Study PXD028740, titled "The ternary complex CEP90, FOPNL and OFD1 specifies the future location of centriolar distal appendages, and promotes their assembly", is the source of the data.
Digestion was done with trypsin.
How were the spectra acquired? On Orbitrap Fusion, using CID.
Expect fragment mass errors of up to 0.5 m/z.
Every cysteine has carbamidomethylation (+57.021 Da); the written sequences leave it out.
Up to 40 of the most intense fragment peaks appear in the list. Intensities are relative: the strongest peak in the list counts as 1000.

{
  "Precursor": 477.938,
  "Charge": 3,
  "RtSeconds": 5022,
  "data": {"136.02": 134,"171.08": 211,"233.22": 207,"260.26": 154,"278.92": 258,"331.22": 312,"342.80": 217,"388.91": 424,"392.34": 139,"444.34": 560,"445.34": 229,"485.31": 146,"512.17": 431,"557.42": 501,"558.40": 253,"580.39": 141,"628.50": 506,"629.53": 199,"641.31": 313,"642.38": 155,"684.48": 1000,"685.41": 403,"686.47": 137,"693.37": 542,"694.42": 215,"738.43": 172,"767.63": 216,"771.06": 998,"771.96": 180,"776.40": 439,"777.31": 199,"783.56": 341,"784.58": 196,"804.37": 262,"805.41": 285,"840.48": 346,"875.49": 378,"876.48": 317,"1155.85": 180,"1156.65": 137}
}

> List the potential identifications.
FEHAVGYALLALK
Posterior probability: 0.99

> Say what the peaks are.
136.02: Y immonium; 260.26: y2; 331.22: y3; 444.34: y4; 445.34: y4 iso1; 485.31: b4; 557.42: y5; 628.50: y6; 629.53: y6 iso1; 641.31: b6; 642.38: b6 iso1; 804.37: b7; 875.49: b8; 1155.85: y11; 1156.65: y11 iso1

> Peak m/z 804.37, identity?
The identity of the m/z 804.37 peak is b7: the first 7 residues (FEHAVGY), charge 1+.